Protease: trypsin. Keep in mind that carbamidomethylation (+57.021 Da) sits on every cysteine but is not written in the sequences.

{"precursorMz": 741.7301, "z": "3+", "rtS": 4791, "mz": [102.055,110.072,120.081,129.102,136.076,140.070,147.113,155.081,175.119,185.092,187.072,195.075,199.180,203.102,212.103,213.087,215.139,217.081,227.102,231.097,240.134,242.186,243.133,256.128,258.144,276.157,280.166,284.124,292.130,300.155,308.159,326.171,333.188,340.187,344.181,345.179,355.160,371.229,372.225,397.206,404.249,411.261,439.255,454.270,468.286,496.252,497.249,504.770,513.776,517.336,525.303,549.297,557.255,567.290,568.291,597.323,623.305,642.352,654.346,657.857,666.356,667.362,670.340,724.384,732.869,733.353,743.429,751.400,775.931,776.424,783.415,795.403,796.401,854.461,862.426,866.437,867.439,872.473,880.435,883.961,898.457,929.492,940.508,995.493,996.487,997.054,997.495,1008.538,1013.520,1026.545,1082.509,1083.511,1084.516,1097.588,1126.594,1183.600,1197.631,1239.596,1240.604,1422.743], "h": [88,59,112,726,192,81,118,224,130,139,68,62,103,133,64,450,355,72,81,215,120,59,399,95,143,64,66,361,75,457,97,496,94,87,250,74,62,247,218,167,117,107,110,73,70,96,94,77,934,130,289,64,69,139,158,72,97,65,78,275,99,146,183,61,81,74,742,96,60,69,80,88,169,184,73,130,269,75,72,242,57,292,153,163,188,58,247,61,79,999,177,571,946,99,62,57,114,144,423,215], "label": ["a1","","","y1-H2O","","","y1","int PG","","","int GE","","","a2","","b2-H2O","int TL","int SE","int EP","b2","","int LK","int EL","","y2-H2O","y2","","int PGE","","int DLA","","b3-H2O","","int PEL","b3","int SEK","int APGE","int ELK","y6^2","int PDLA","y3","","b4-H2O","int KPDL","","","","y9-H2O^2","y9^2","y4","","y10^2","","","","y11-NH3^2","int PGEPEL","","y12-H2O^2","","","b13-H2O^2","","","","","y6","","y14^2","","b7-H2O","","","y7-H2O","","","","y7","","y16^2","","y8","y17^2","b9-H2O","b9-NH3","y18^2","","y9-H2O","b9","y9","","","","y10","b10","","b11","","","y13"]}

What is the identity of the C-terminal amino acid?
K (lysine).

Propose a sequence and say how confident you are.
ETLISEKPDLAPGEPELKEK (99%)

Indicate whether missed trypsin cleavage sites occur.
Number missed: 1, directly after K18.

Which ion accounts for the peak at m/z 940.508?
m/z 940.508 is y17^2: the last 17 residues (ISEKPDLAPGEPELKEK), charge 2+.